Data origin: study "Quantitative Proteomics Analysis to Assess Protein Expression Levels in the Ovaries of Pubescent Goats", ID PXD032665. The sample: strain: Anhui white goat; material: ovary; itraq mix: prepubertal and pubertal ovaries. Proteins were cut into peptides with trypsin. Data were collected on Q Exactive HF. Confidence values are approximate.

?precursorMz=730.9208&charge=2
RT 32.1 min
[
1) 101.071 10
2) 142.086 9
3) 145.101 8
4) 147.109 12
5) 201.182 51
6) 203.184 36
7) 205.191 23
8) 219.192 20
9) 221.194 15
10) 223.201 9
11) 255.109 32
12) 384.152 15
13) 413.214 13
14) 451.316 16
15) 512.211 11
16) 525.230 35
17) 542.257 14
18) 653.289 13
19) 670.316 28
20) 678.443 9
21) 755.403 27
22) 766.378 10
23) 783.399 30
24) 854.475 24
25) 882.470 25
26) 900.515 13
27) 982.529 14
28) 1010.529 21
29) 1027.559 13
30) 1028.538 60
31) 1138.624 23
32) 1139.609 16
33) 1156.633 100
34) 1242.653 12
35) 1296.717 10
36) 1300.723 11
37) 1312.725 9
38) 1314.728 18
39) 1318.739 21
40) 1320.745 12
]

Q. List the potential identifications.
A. {"[+42.0106]-VDREQLVQK[+304.2054]": "99%"}

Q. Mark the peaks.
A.
101.071: imm. Q
142.086: b1+
413.214: b3+
451.316: y1+
525.230: b4-NH3+
542.257: b4+
653.289: b5-NH3+
670.316: b5+
678.443: y3+
755.403: a6+
766.378: b6-NH3+
783.399: b6+
854.475: a7+
882.470: b7+
982.529: a8+
1010.529: b8+

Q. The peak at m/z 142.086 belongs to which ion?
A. m/z 142.086 represents b1+, namely the first residue (V), charge 1+.

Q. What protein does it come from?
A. Tyrosine 3-monooxygenase/tryptophan 5-monooxygenase activation protein gamma (YWHAG, A0A452G3B3), residues 2 to 10.